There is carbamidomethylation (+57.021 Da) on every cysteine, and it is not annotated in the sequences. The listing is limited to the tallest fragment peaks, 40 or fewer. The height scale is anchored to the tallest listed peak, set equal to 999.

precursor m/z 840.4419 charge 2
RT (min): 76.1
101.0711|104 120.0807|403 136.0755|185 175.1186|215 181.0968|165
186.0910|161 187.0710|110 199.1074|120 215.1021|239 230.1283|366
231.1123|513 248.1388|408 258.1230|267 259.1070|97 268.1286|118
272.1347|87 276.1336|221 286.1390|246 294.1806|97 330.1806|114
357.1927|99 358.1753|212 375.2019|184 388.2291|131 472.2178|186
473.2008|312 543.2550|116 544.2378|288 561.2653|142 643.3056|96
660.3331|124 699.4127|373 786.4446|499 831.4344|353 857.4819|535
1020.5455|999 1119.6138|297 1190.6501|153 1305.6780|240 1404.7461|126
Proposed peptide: QFVDAVYASPTIVNR
Confidence: 0.99
Runners-up: n/a
Mods: none | Explained intensity: 86% | Backbone bonds with an ion: 10 of 14 | Residues the ladder does not order: Q1-F2, P10-I12, V13-N14
Assignments:
175.1186: y(1)
388.2291: y(3)
699.4127: y(6)
786.4446: y(7)
857.4819: y(8)
1020.5455: y(9)
1119.6138: y(10)
1190.6501: y(11)
1305.6780: y(12)
1404.7461: y(13)
276.1336: b(2)
375.2019: b(3)
561.2653: b(5)
660.3331: b(6)
272.1347: y(2)-NH3
258.1230: b(2)-H2O
259.1070: b(2)-NH3
357.1927: b(3)-H2O
358.1753: b(3)-NH3
472.2178: b(4)-H2O
473.2008: b(4)-NH3
543.2550: b(5)-H2O
544.2378: b(5)-NH3
643.3056: b(6)-NH3
101.0711: a(1)
248.1388: a(2)
831.4344: precursor-H2O 2+
181.0968: internal-PT-H2O
187.0710: internal-DA
199.1074: internal-PT
215.1021: internal-VD
286.1390: internal-VDA
120.0807: imm. F
136.0755: imm. Y

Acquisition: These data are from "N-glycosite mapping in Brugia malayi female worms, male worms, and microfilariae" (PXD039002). Species of origin: Brugia malayi. Digest: trypsin. Instrument and fragmentation method: Q Exactive, HCD.